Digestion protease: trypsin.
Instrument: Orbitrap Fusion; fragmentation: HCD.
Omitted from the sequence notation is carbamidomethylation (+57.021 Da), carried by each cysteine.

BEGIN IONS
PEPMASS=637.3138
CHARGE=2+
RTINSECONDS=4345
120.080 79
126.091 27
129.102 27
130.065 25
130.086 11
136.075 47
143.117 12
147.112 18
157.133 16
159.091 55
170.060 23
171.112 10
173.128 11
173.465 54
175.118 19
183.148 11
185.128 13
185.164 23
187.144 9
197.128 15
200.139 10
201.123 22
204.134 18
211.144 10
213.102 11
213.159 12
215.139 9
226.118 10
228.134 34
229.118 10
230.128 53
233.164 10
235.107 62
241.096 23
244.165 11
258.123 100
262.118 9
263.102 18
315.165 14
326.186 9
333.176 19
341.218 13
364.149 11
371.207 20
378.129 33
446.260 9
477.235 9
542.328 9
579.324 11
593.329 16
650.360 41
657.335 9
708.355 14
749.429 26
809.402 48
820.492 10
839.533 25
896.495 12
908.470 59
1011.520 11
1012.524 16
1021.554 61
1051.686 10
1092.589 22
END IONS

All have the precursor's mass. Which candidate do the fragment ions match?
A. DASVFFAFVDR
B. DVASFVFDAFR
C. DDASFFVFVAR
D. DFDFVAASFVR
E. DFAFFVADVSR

Which one? D, DFDFVAASFVR.

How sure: confident, 99%
Fragment ions: imm F = 120.080, y1 = 175.118, a2 = 235.107, b2 = 263.102, b3 = 378.129, y5 = 579.324, y6 = 650.360, y7 = 749.429, y8 = 896.495, y9 = 1011.520